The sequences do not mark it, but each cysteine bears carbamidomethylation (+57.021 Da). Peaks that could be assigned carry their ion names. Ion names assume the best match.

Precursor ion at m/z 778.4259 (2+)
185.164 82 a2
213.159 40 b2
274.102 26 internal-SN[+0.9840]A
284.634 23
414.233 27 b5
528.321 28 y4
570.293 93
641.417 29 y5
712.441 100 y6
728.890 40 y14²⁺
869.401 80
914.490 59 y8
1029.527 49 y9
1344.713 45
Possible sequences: {"VLSGGLDSN[+0.9840]ALQRPK": "secure, 98%"}
Chemical formula: C66H114N20O23
Calculated mass: 1554.8366 Da
Share of listed intensity explained: 67%
Bond coverage: 8 of 14
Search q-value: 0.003

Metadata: In terms of species, the sample is from Nitrospira marina Nb-295. Nitrospira marina Nb-295 genome was analysed and its physiology tested; the proteome was compared between cultures grown at atmospheric O2 (~200 µM) and O2-limiting conditions (~5.6 µM). Cells were harvested in exponential growth from replicate cultures of each treatment and analysed by shotgun proteomics with spectral counting. The sample: strain: Nb-295; material: cells. The protein sample was treated with trypsin for digestion. What were the spectra measured on? Q Exactive.